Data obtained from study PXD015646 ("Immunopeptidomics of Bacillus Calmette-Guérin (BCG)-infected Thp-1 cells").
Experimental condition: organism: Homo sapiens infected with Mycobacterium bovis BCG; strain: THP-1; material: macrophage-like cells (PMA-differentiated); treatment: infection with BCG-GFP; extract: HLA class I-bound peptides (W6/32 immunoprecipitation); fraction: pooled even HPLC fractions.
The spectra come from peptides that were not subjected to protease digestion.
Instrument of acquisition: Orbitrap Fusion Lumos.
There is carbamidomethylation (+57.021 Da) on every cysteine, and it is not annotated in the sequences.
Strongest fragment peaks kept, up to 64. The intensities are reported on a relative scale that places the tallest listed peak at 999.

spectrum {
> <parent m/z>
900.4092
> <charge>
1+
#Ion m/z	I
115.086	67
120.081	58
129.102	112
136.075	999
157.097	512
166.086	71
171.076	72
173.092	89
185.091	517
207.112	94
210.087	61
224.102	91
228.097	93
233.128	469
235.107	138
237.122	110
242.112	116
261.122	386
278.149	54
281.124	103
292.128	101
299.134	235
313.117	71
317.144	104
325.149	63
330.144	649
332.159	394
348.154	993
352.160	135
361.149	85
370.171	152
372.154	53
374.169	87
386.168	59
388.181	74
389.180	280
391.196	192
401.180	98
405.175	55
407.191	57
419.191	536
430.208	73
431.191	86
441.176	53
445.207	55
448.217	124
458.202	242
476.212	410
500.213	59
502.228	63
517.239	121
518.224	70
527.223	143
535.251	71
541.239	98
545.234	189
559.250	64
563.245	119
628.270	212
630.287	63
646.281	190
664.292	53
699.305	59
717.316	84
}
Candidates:
1. SPYAGSTAF, probability 99%
Modified residues: none; Monoisotopic mass: 899.4025 Da; Precursor mass error: -0.6 ppm; Explained intensity: 67%; Backbone bonds with an ion: 7 of 8; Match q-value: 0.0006; Protein match: Iroquois-class homeodomain protein IRX-5 (IRX5, P78411); Residues: 46-54; Neutral mass: 899.402 Da
Identified fragments: 120.081 F immonium, 136.075 Y immonium, 157.097 a2, 166.086 y1, 173.092 int(TA), 185.091 b2, 207.112 int(YA-28), 233.128 int(PY-28), 235.107 int(YA), 237.122 y2, 261.122 int(PY), 292.128 int(YAG), 317.144 int(AGST), 332.159 int(PYA), 348.154 b3, 389.180 int(PYAG), 391.196 a4, 401.180 b4-18, 407.191 y4-18, 419.191 b4, 448.217 a5, 458.202 b5-18, 476.212 b5, 535.251 y6-18, 545.234 b6-18, 563.245 b6, 646.281 b7-18, 664.292 b7, 717.316 b8-18